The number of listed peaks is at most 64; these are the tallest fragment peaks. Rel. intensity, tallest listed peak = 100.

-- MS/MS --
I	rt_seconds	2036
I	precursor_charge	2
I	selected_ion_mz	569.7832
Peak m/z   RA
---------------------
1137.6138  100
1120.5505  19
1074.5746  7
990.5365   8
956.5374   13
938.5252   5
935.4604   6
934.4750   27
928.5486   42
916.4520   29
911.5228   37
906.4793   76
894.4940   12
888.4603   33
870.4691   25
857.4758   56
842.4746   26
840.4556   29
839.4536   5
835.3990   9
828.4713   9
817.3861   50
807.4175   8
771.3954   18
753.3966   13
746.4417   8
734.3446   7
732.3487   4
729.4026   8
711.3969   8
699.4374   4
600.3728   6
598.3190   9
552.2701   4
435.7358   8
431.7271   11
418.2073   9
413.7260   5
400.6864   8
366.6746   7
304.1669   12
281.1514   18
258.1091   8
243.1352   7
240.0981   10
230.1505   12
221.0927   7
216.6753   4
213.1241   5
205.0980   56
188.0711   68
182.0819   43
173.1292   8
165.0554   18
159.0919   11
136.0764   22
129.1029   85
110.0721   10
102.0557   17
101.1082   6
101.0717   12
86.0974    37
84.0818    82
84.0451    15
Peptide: KTKNDM[Oxidation]TVW (99%)
Chemical formula: C49H79N13O16S
Theoretical neutral mass: 1137.5488 Da
Error: +2.6 ppm
Cleavages seen: 4 of 8
Taxon: Homo sapiens
Matched peaks: immonium K-NH3 at 84.0818 | a8 at 906.4793 | y1 at 205.0980 | b7-H2O at 817.3861 | b8-H2O at 916.4520 | b8 at 934.4750 | b8-CH4SO at 870.4691 | b2 at 230.1505 | y2 at 304.1669 | immonium W at 159.0919 | b7 at 835.3990 | b7++ at 418.2073 | b6 at 734.3446 | a1 at 101.1082 | b2-NH3 at 213.1241

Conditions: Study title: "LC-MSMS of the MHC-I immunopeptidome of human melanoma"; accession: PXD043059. The sample was prepared from Homo sapiens. A protease was not used on the sample before the peptides were measured. Instrument = orbitrap.